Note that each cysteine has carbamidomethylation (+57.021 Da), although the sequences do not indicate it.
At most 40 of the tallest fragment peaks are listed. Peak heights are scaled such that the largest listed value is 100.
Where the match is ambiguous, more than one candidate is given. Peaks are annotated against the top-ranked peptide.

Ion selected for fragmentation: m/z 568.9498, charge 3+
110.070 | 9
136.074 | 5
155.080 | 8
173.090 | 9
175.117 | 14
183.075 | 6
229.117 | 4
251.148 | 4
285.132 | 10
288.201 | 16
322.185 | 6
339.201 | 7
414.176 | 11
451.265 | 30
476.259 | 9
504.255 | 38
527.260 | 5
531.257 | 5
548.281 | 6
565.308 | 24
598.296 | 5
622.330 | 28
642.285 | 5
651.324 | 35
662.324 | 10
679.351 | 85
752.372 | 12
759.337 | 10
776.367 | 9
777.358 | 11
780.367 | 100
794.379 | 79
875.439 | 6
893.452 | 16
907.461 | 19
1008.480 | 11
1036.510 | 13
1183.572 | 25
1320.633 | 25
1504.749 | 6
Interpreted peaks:
m/z 175.117: y_1
m/z 288.201: y_2
m/z 451.265: y_3
m/z 565.308: y_4
m/z 622.330: y_5
m/z 679.351: y_6
m/z 794.379: y_7
m/z 907.461: y_8
m/z 1036.510: y_9
m/z 1183.572: y_10
m/z 1320.633: y_11
m/z 1504.749: y_13
m/z 548.281: y_4-NH3
m/z 662.324: y_6-NH3
m/z 776.367: y_7-H2O
m/z 777.358: y_7-NH3
m/z 183.075: b_2-H2O
m/z 504.255: b_5-H2O
m/z 651.324: b_6-H2O
m/z 780.367: b_7-H2O
m/z 893.452: b_8-H2O
m/z 1008.480: b_9-H2O
m/z 173.090: a_2
m/z 229.117: internal-LD
m/z 251.148: internal-IH
m/z 285.132: internal-HF
m/z 322.185: internal-AIH
m/z 414.176: internal-HFE
m/z 527.260: internal-IHFE
m/z 110.070: H immonium
m/z 136.074: Y immonium
Peptide call: EAAIHFELDGGNYLR
Confidence in the match: 99%
Could also be: nothing close
Mods: none
Elemental formula: C76H113N21O24
Mass error: +0.5 ppm
Explained intensity: 91%
Bonds covered: 12 of 14
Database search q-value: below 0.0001
Precursor neutral mass: 1703.828 Da

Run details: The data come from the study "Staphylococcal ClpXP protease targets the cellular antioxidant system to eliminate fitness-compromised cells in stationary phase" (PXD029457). Biological source: Staphylococcus aureus. Proteolytic enzyme: trypsin. The peptides were measured on Orbitrap Fusion Lumos.